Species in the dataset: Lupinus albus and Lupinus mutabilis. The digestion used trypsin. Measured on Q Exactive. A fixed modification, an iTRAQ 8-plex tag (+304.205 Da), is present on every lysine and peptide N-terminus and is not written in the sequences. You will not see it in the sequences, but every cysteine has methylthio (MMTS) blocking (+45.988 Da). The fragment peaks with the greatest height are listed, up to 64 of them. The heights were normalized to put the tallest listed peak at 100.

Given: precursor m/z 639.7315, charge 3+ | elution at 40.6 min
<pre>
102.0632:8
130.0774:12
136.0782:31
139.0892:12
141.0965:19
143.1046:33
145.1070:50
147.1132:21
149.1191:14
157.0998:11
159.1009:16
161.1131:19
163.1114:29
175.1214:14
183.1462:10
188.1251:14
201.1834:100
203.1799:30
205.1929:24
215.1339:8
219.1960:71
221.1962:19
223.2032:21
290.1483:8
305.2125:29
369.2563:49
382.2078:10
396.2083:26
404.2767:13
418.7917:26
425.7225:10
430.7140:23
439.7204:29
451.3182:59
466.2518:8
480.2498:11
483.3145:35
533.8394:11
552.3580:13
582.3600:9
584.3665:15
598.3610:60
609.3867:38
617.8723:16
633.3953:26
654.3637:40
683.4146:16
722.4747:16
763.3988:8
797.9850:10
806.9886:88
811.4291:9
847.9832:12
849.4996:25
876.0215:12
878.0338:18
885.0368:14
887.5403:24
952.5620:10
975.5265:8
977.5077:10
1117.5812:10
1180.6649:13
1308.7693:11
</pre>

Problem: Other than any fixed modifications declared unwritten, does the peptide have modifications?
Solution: None.

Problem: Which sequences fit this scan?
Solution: KVETELGTK
Match probability: 0.99

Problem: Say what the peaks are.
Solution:
305.2125 tag ion
369.2563 b1²⁺
418.7917 b2²⁺
451.3182 y1
483.3145 b3²⁺
533.8394 b4²⁺
552.3580 y2
598.3610 b5²⁺
609.3867 y3
683.4146 b7²⁺
722.4747 y4
952.5620 y6
1180.6649 y8

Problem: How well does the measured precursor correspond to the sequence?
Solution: The expected m/z is 639.7310, making the error +0.8 ppm.